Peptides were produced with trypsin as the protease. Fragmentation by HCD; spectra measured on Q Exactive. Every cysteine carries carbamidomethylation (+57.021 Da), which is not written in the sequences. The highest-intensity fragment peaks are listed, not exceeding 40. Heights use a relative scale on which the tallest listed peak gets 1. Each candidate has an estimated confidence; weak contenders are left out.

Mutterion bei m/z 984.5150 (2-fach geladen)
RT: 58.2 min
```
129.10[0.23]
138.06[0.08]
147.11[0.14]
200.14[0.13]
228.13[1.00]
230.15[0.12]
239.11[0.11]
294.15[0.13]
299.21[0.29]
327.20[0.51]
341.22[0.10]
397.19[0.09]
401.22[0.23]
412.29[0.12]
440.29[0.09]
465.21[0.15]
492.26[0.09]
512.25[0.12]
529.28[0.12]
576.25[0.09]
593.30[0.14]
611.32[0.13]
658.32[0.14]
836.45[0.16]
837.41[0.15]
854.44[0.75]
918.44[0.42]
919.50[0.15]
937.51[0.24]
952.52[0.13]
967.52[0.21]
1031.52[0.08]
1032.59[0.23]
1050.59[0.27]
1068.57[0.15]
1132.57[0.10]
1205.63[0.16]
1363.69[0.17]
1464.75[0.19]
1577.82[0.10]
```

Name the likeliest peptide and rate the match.
GGIVLTGTHTLPVEQGNM(+15.99)K
Probability correct: 0.99
Alternative assignments: -

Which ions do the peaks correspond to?
147.11 is y_1; 294.15 is y_2; 465.21 is y_4; 918.44 is y_8; 1031.52 is y_9; 1132.57 is y_10; 228.13 is b_3; 327.20 is b_4; 440.29 is b_5; 937.51 is b_10; 1050.59 is b_11; 129.10 is y_1-H2O; 230.15 is y_2-CH4SO; 401.22 is y_4-CH4SO; 529.28 is y_5-CH4SO; 576.25 is y_5-NH3; 658.32 is y_6-CH4SO; 854.44 is y_8-CH4SO; 967.52 is y_9-CH4SO; 1068.57 is y_10-CH4SO; 1205.63 is y_11-CH4SO; 1363.69 is y_13-CH4SO; 1464.75 is y_14-CH4SO; 1577.82 is y_15-CH4SO; 919.50 is b_10-H2O; 1032.59 is b_11-H2O; 200.14 is a_3; 299.21 is a_4; 412.29 is a_5; 952.52 is parent-CH4SO²⁺; 239.11 is internal TH; 397.19 is internal TGTH

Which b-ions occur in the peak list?
b3, b4, b5, b10 and b11.

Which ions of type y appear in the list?
y1, y2, y4, y8, y9 and y10.

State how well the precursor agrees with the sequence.
Calc. m/z 984.5146, error +0.4 ppm.

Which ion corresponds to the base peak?
The ion b_3 gives the peak at m/z 228.13; it corresponds to the first 3 residues (GGI), charge 1+.